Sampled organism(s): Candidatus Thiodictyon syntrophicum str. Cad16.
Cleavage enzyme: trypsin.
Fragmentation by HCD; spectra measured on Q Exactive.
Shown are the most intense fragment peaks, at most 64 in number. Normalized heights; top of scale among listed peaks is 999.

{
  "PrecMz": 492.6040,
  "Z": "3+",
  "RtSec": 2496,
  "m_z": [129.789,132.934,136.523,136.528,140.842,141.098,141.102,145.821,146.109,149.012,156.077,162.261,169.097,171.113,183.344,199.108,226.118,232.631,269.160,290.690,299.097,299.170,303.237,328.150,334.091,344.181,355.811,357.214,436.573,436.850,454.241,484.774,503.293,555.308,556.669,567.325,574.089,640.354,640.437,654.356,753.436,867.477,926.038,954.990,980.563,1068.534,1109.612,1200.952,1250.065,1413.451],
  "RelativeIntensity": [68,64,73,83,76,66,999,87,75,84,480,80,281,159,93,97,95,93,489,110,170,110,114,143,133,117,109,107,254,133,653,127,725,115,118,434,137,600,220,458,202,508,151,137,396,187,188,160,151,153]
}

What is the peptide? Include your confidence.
{"PAPTELNLHQLSR": "99%"}

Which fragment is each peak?
y4 at 503.293 | y5 at 640.354 | y6 at 753.436 | y7 at 867.477 | y8 at 980.563 | y9 at 1109.612 | y9^2 at 555.308 | y11^2 at 654.356 | y11^3 at 436.573 | b2 at 169.097 | a2 at 141.102 | int(PT-28) at 171.113 | int(PT) at 199.108 | int(PTE) at 328.150 | int(TEL) at 344.181